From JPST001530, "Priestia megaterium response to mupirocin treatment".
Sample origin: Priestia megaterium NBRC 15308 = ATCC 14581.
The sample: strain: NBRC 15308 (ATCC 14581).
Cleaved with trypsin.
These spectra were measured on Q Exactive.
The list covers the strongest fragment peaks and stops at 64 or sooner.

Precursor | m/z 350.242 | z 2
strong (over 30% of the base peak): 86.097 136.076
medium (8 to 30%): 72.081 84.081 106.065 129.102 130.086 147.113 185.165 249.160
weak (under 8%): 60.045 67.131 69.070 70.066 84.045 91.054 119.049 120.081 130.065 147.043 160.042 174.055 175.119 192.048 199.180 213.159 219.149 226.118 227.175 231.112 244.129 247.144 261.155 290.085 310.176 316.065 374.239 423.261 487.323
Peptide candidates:
1) VLILGGK (0.70)
2) VLLVGAK (0.10)
3) VLLGLGK (0.10)
Ions assigned, taking the likeliest candidate: 72.08 immonium V, 84.08 immonium K-NH3, 86.10 immonium L/I, 129.10 y1-H2O, 130.09 y1-NH3, 147.11 y1, 185.17 a2, 199.18 int(LI-CO), 213.16 b2, 227.18 int(LI), 244.13 y3-NH3, 261.16 y3, 374.24 y4, 487.32 y5